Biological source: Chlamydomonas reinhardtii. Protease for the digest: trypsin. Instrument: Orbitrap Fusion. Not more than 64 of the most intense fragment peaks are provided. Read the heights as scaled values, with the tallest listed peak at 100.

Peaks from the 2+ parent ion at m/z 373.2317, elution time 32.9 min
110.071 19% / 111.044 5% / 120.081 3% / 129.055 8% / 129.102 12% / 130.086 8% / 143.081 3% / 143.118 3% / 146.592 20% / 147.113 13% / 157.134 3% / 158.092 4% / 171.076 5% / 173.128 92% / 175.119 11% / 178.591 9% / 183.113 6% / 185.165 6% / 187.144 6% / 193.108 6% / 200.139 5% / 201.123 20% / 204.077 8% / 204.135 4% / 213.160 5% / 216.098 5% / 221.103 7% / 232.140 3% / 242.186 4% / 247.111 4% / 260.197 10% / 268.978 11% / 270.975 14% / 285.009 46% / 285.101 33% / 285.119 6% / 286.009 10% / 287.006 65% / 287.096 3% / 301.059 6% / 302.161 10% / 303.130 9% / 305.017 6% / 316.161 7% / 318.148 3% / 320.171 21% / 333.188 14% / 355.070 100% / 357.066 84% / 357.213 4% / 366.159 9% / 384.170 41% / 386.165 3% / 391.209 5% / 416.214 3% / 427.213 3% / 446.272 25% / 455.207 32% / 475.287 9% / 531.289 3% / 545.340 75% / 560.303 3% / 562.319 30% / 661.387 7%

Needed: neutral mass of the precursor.
744.449 Da, which is the difference m/z − 1.00728 multiplied by 2.

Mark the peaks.
y1 at 175.119, y2 at 232.140, y3 at 333.188, y4 at 446.272, y5 at 545.340, b2 at 201.123, y1-17 at 158.092, y3-17 at 316.161, b2-18 at 183.113, a2 at 173.128

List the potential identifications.
1) TVVLTGR (confidence 99%)

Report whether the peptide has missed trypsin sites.
Count: 0.

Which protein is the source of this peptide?
Sulfatase N-terminal domain-containing protein (CHLRE_04g226050v5, A0A2K3DUM3), residues 38 to 44.

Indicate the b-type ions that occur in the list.
b2.